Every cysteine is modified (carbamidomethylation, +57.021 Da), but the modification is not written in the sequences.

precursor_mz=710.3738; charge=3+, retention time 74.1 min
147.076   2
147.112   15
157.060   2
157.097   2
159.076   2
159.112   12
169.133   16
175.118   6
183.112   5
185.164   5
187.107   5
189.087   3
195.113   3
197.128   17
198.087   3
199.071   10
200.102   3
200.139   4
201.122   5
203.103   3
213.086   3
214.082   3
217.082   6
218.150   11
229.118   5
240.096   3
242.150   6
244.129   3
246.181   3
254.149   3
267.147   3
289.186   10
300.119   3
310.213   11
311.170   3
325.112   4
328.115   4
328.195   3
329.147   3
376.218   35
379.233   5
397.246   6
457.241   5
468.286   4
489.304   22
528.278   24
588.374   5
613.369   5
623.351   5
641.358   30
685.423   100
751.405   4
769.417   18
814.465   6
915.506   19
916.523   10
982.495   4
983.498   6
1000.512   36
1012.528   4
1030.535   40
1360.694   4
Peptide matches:
1. KAQEALQSSGVDTEPVISAAK: 99%
Mods: none | Calculated monoisotopic mass: 2128.1012 Da | Precursor mass error: -0.8 ppm | Protein: Extracellular Ca2+ sensing receptor (cas, B0FPA3) | Residues: 143-163
Labelled peaks: y1 = 147.112; int. GV = 157.097; int. SA = 159.076; int. PV-CO = 169.133; b2-NH3 = 183.112; int. DT-CO = 189.087; int. PV = 197.128; int. DT-H2O = 199.071; int. AQ = 200.102; b2 = 200.139; y2-NH3 = 201.122; int. DT = 217.082; y2 = 218.150; int. LQ = 242.150; int. SGV = 244.129; y3 = 289.186; int. PVI = 310.213; b3-NH3 = 311.170; b3 = 328.195; int. AQE = 329.147; y4 = 376.218; int. PVIS = 397.246; b4 = 457.241; y5 = 489.304; b5 = 528.278; y6 = 588.374; a6 = 613.369; b6-H2O = 623.351; b6 = 641.358; y7 = 685.423; b7-H2O = 751.405; b7 = 769.417; y8 = 814.465; y9 = 915.506; b10-H2O = 982.495; b10 = 1000.512; y10-H2O = 1012.528; y10 = 1030.535; y14 = 1360.694

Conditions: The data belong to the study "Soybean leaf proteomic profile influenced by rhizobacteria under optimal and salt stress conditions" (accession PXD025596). Organism: Glycine max. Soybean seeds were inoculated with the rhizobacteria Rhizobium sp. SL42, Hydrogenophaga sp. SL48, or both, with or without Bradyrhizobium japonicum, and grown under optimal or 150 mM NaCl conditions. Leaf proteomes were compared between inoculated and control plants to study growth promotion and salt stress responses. Recorded for this sample: material: leaf; setting: growth chamber, vermiculite; time: 28 days after planting. Protease: trypsin. Acquisition was done on Q Exactive HF.